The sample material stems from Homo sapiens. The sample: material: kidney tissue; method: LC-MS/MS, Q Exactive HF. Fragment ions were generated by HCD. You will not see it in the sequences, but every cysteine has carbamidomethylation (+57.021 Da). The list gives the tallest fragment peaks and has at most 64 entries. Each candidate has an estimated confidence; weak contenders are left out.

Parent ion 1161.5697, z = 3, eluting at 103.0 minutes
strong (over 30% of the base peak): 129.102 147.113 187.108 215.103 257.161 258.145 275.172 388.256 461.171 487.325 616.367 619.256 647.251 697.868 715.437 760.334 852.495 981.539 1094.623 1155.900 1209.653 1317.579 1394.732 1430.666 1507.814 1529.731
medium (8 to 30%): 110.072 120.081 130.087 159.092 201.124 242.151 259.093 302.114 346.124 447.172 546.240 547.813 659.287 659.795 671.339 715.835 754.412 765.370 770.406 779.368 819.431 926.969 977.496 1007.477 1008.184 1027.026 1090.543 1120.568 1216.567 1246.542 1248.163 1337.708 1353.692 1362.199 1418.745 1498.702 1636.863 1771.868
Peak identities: 147.113 [y1+], 275.172 [y2+], 388.256 [y3+], 487.325 [y4+], 616.367 [y5+], 715.437 [y6+], 852.495 [y7+], 981.539 [y8+], 1094.623 [y9+], 547.813 [y9++], 1209.653 [y10+], 1337.708 [y11+], 1394.732 [y12+], 697.868 [y12++], 1507.814 [y13+], 754.412 [y13++], 1636.863 [y14+], 926.969 [y16++], 977.496 [y17++], 1027.026 [y18++], 1362.199 [y24++], 1418.745 [y25++], 215.103 [b2+], 461.171 [b4+], 647.251 [b5+], 760.334 [b6+], 1246.542 [b10+], 1317.579 [b11+], 1430.666 [b12+], 715.835 [b12++], 1529.731 [b13+], 765.370 [b13++], 1498.702 [b26++], 129.102 [y1-H2O+], 130.087 [y1-NH3+], 257.161 [y2-H2O+], 258.145 [y2-NH3+], 1353.692 [y24-NH3++], 187.108 [a2+], 619.256 [a5+], 1155.900 [precursor-NH3+++], 201.124 [internal VT], 242.151 [internal LQ], 259.093 [internal EE], 302.114 [internal DW], 346.124 [internal SEE], 447.172 [internal TSEE], 546.240 [internal MDWI], 110.072 [H immonium], 159.092 [W immonium]
Hits:
  DVMDWINDKEAIVTSEELGQDLEHVEVLQK [0.99]
Theoretical neutral mass: 3481.6923 Da; From protein: Spectrin alpha chain, non-erythrocytic 1 (SPTAN1, Q13813); Taxon: Homo sapiens; Observed mass: 3481.687 Da